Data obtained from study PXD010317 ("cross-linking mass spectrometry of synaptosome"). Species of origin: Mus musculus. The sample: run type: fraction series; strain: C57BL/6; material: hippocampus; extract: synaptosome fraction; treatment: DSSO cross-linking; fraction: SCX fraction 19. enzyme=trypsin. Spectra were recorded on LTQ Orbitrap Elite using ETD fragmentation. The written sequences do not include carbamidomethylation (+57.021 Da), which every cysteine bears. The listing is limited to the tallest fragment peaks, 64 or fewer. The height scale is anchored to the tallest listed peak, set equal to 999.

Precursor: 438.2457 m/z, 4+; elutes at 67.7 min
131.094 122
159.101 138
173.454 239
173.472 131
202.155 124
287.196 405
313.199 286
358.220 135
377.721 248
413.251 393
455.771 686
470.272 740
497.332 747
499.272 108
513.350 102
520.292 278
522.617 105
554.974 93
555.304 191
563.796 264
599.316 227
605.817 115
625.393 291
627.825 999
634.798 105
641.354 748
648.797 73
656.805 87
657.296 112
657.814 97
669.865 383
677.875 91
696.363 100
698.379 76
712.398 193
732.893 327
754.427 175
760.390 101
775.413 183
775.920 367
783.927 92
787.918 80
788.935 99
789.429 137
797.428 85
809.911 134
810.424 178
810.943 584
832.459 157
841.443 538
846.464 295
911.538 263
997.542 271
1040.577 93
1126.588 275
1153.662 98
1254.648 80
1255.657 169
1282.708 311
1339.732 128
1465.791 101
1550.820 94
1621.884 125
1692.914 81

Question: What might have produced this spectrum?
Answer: ALGPGGELEREQLPRK, 99%

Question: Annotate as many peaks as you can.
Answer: 131.094 -> z1; 202.155 -> c2; 287.196 -> z2; 313.199 -> z5^2; 377.721 -> z6^2; 413.251 -> c5; 455.771 -> z7^2; 470.272 -> c6; 497.332 -> z4; 499.272 -> c10^2; 513.350 -> y4; 520.292 -> z8^2; 554.974 -> z15^3; 563.796 -> c11^2; 599.316 -> c7; 625.393 -> z5; 627.825 -> c12^2; 641.354 -> z10^2; 669.865 -> z11^2; 698.379 -> z12^2; 712.398 -> c8; 732.893 -> c14^2; 754.427 -> z6; 775.413 -> z14^2; 810.943 -> c15^2; 841.443 -> c9; 911.538 -> z7+H; 997.542 -> c10; 1126.588 -> c11; 1153.662 -> z9+H; 1254.648 -> c12; 1282.708 -> z10+H; 1339.732 -> z11+H; 1550.820 -> z14+H